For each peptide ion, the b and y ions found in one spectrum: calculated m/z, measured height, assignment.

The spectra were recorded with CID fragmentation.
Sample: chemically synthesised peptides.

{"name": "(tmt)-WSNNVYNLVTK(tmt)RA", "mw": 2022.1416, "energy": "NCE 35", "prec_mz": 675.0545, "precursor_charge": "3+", "mzs": [402.269, 416.250, 458.811, 503.282, 515.832, 597.364, 603.414, 617.324, 646.898, 703.919, 704.462, 731.367, 760.941, 803.530, 804.457, 830.436, 889.504, 916.614, 993.499, 1030.657, 1107.542, 1193.720, 1220.626, 1319.695], "intensities": [5, 24, 5, 8, 8, 16, 5, 18, 18, 8, 29, 50, 13, 26, 100, 61, 26, 16, 13, 16, 16, 21, 5, 3], "label": ["y5++", "b1", "y6++", "b2", "y7++", "y8++", "y3", "b3", "y9++", "y10++", "y4", "b4", "y11++", "y5", "y12++", "b5", "b11++", "y6", "b6", "y7", "b7", "y8", "b8", "b9"]}

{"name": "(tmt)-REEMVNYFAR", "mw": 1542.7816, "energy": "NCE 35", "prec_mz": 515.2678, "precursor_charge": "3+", "mzs": [175.119, 193.639, 246.156, 258.161, 278.648, 322.682, 335.669, 385.203, 386.271, 388.202, 393.224, 437.736, 450.723, 494.758, 556.288, 576.289, 579.766, 644.357, 649.824, 670.331, 685.342, 769.399, 775.397, 874.465, 900.440, 988.508, 1029.482, 1151.572, 1158.525], "intensities": [21, 4, 8, 12, 2, 64, 1, 2, 5, 17, 27, 14, 3, 95, 38, 100, 9, 5, 64, 67, 75, 22, 4, 7, 20, 5, 7, 2, 1], "label": ["y1", "b1++", "y2", "b2++", "y4++", "b3++", "y5++", "y6++", "b1", "b4++", "y3", "b5++", "y7++", "b6++", "y4", "b7++", "y9++", "b3", "b8++", "y5", "b9++", "y6", "b4", "b5", "y7", "b6", "y8", "b7", "y9"]}

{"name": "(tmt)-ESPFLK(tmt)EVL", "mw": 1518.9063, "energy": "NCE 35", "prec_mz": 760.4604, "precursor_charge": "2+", "mzs": [359.213, 360.213, 446.245, 543.298, 581.358, 645.379, 690.366, 694.913, 717.471, 803.450, 830.555, 977.623, 1074.676, 1160.708, 1161.708], "intensities": [15, 2, 14, 4, 27, 93, 5, 100, 10, 7, 4, 2, 21, 1, 17], "label": ["b1", "y3", "b2", "b3", "y8++", "b7++", "b4", "b8++", "y4", "b5", "y5", "y6", "y7", "b6", "y8"]}

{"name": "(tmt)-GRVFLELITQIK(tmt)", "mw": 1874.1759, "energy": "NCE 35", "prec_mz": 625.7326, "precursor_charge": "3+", "mzs": [222.150, 245.184, 309.213, 345.218, 359.737, 376.276, 401.760, 416.279, 443.293, 466.282, 489.360, 522.824, 542.361, 579.366, 593.884, 617.418, 629.890, 689.430, 693.919, 718.466, 750.461, 795.003, 802.514, 831.550, 931.556, 944.634, 1044.640, 1073.677, 1157.724, 1258.772, 1386.831], "intensities": [1, 1, 1, 4, 5, 76, 7, 2, 3, 88, 85, 81, 2, 95, 4, 36, 4, 1, 100, 83, 25, 3, 2, 15, 10, 12, 21, 1, 16, 3, 2], "label": ["b2++", "y2++", "y3++", "b4++", "y4++", "y1", "b5++", "y5++", "b2", "b6++", "y2", "b7++", "b3", "b8++", "y8++", "y3", "b9++", "b4", "b10++", "y4", "b11++", "y11++", "b5", "y5", "b6", "y6", "b7", "y7", "b8", "b9", "b10"]}

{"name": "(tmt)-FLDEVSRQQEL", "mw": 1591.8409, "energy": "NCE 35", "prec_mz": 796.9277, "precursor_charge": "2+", "mzs": [377.239, 430.235, 490.323, 517.262, 538.801, 552.270, 602.830, 605.350, 608.812, 666.859, 673.363, 731.380, 734.392, 760.395, 833.461, 859.463, 920.493, 988.506, 1076.594, 1103.533, 1204.652, 1216.617], "intensities": [15, 1, 11, 2, 8, 4, 9, 81, 2, 33, 6, 100, 27, 13, 19, 17, 9, 74, 6, 19, 2, 16], "label": ["b1", "y7++", "b2", "y4", "b7++", "y9++", "b8++", "b3", "y10++", "b9++", "y5", "b10++", "b4", "y6", "b5", "y7", "b6", "y8", "b7", "y9", "b8", "y10"]}

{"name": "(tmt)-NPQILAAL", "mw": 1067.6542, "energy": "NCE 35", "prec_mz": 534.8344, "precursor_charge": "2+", "mzs": [203.139, 274.176, 387.260, 682.409, 795.493, 866.530], "intensities": [40, 20, 40, 60, 80, 100], "label": ["y2", "y3", "y4", "b4", "b5", "b6"]}

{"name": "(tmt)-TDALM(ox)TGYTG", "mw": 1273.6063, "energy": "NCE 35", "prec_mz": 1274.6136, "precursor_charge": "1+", "mzs": [446.245, 517.282, 630.366, 645.255, 758.339, 777.401, 829.376, 878.449, 935.471, 1098.534, 1199.582], "intensities": [41, 23, 57, 1, 1, 35, 3, 21, 29, 100, 82], "label": ["b2", "b3", "b4", "y6", "y7", "b5", "y8", "b6", "b7", "b8", "b9"]}

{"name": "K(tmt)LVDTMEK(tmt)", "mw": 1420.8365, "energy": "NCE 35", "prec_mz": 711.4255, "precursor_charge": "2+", "mzs": [343.226, 376.276, 393.750, 459.270, 471.349, 476.255, 505.318, 523.791, 532.797, 570.418, 636.359, 685.445, 737.406, 786.492, 852.433, 917.533, 951.502, 1046.575, 1064.586], "intensities": [2, 92, 3, 1, 84, 2, 32, 4, 3, 100, 3, 8, 1, 10, 47, 19, 49, 61, 17], "label": ["b4++", "y1", "b5++", "b6++", "b2", "y6++", "y2", "b7++", "y7++", "b3", "y3", "b4", "y4", "b5", "y5", "b6", "y6", "b7", "y7"]}

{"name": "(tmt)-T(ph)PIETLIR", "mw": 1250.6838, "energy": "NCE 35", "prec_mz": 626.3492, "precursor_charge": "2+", "mzs": [401.287, 411.184, 502.335, 631.377, 750.364, 841.514, 851.411, 964.495, 1077.579], "intensities": [1, 39, 14, 1, 8, 100, 1, 2, 4], "label": ["y3", "b1", "y4", "y5", "b4", "y7", "b5", "b6", "b7"]}

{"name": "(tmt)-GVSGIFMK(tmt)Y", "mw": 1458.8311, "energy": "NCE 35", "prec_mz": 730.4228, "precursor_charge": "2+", "mzs": [287.192, 386.260, 473.292, 530.314, 539.339, 639.886, 643.398, 670.380, 790.466, 817.448, 921.507, 930.532, 987.553, 1074.586, 1173.654], "intensities": [7, 14, 9, 11, 10, 100, 14, 17, 11, 24, 9, 4, 11, 22, 4], "label": ["b1", "b2", "b3", "b4", "y2", "b8++", "b5", "y3", "b6", "y4", "b7", "y5", "y6", "y7", "y8"]}

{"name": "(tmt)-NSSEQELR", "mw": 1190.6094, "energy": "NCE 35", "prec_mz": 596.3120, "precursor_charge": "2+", "mzs": [175.119, 288.203, 344.213, 417.246, 431.245, 518.277, 545.304, 647.320, 674.347, 761.379, 775.378, 848.411, 904.421, 1017.505], "intensities": [7, 60, 8, 2, 5, 11, 24, 31, 2, 5, 13, 12, 100, 19], "label": ["y1", "y2", "b1", "y3", "b2", "b3", "y4", "b4", "y5", "y6", "b5", "y7", "b6", "b7"]}

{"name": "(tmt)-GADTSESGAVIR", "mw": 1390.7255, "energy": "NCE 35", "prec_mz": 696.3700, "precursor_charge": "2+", "mzs": [287.192, 288.203, 358.229, 387.271, 458.309, 473.256, 515.330, 574.303, 602.362, 661.335, 731.405, 790.378, 818.437, 877.410, 919.484, 934.432, 1005.469, 1034.511, 1104.537, 1105.548, 1217.621], "intensities": [6, 2, 9, 6, 12, 93, 4, 8, 46, 7, 4, 31, 8, 4, 100, 6, 27, 8, 25, 16, 17], "label": ["b1", "y2", "b2", "y3", "y4", "b3", "y5", "b4", "y6", "b5", "y7", "b6", "y8", "b7", "y9", "b8", "b9", "y10", "b10", "y11", "b11"]}

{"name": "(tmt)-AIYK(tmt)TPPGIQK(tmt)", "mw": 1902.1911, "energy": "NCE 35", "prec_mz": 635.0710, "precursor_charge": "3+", "mzs": [301.207, 337.724, 376.276, 386.250, 414.291, 434.776, 467.810, 504.334, 518.334, 566.860, 577.355, 615.387, 617.418, 643.897, 663.929, 674.440, 700.439, 745.461, 764.469, 771.493, 802.003, 868.545, 934.613, 969.593, 1035.660], "intensities": [9, 1, 9, 14, 9, 56, 34, 45, 100, 1, 6, 1, 4, 6, 6, 12, 7, 12, 6, 28, 11, 60, 6, 8, 16], "label": ["b1", "y4++", "y1", "y5++", "b2", "y6++", "b4++", "y2", "b5++", "b6++", "b3", "b7++", "y3", "b8++", "y8++", "y4", "b9++", "y9++", "b10++", "y5", "y10++", "y6", "b4", "y7", "b5"]}